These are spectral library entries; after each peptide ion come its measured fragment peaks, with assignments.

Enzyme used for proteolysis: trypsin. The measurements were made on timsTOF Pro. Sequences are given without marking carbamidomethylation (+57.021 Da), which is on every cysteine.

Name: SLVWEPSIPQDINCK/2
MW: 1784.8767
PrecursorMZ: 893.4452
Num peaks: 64
286.153 4 int VW
288.131 5 int WE-CO
299.102 2
300.188 9 b3
300.199 3
316.128 6 int WE
381.208 2
385.152 2
398.223 2
403.159 2
415.196 6 int VWE
421.182 6 y3
429.231 2
441.250 3
454.228 2 int IPQD
458.272 4 a4
463.229 3
486.270 16 b4
491.220 3
500.215 2 int WEPS
502.232 2
516.245 3
534.267 3 y4
568.306 5
569.286 8
586.291 17 y10++
587.316 12 a5
597.298 12 b5-H2O
613.302 5
615.311 53 b5
638.314 2 int PSIPQD
649.298 7 y5
650.815 3 y11++
694.354 2 b6-H2O
712.367 4 b6
734.363 2
747.317 4
751.391 2
776.340 4
781.385 3 b7-H2O
792.380 2
813.414 2
856.383 4
865.434 2
874.405 91 y7
883.893 3
912.480 10 b8
988.495 2
1074.520 8 y9
1153.562 2 y10-H2O
1171.572 100 y10
1282.602 2 y11-H2O
1300.617 11 y11
1431.654 3
1468.671 6 y12-H2O
1486.695 15 y12
1488.694 2
1603.775 3
1768.773 3
1768.835 2
1784.816 29
1785.727 2
1883.799 2
2677.086 3
Probability correct: 0.99

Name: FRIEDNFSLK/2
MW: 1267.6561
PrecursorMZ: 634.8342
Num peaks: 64
219.086 2
235.139 2
347.230 4 y3
379.676 2 b6-NH3++
391.156 2
401.199 2
411.185 2
430.712 2
459.711 2
460.221 3
461.720 3 b7++
473.227 2
477.174 2
487.718 2
487.788 2
490.236 2
495.303 2
497.247 2
505.239 3 b8++
534.226 2
541.788 2
544.815 3
546.302 4 b4
571.329 3
573.255 2
574.252 2
579.220 2
587.208 3
590.750 3
608.334 3 y5
610.342 3
613.834 2
616.311 2
618.332 3
626.277 2
661.277 2
661.328 19 b5
661.348 2
691.280 3
693.302 2
713.315 2
722.454 3
759.348 2
775.370 26 b6
775.430 4
776.393 2
826.352 3
840.370 2
855.435 2
856.359 8
894.442 15 a7
922.435 10 b7
922.542 3
965.498 3 y8
966.480 3
981.471 6 a8
991.456 18 b8-H2O
1009.465 9 b8
1009.514 2
1094.558 17 a9
1104.539 2 b9-H2O
1122.552 12 b9
1250.654 4
1268.658 100 precursor
Probability correct: 0.99